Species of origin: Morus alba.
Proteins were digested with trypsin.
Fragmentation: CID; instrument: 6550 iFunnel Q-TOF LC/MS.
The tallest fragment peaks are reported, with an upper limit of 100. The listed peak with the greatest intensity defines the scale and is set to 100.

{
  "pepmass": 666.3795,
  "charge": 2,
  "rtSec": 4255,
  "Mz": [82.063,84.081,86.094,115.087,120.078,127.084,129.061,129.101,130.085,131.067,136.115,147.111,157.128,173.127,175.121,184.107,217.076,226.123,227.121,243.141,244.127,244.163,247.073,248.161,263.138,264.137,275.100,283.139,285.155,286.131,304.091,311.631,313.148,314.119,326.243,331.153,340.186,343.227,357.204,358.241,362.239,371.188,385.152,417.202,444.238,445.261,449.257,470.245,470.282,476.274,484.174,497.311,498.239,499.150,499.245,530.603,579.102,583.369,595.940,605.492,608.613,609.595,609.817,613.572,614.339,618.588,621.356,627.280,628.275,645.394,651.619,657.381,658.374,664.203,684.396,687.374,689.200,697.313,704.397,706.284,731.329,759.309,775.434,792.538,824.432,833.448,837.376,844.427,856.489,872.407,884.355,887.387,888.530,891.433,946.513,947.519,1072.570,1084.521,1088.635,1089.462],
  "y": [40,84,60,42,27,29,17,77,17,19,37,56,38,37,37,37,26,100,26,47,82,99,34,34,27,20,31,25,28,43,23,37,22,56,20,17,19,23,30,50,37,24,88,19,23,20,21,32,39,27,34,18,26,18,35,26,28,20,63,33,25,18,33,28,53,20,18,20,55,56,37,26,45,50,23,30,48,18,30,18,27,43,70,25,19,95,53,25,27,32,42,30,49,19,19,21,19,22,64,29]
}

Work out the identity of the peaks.
b2-H2O at 226.123 | immonium K-NH3 at 84.081 | b2 at 244.127 | y1-H2O at 129.101 | y6 at 775.434 | y9 at 1088.635 | immonium L/I at 86.094 | y1 at 147.111 | y7 at 888.530 | y2 at 248.161 | y4 at 476.274 | b7 at 856.489 | prec-H2O++ at 657.381 | b4 at 444.238 | b3-H2O at 313.148 | y1-NH3 at 130.085

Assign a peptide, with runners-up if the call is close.
DKSIILWDLTK - near certain, 98%

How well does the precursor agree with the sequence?
The error is -3.9 ppm relative to the theoretical m/z of 666.3821.

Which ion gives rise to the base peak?
What appears at m/z 226.123 is b2-H2O, namely the first 2 residues (DK), charge 1+ after loss of water.

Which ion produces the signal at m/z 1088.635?
Ion: y9. m/z: 1088.635. Corresponds to the last 9 residues (SIILWDLTK), charge 1+.

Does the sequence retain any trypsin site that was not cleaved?
1 in total, after K2.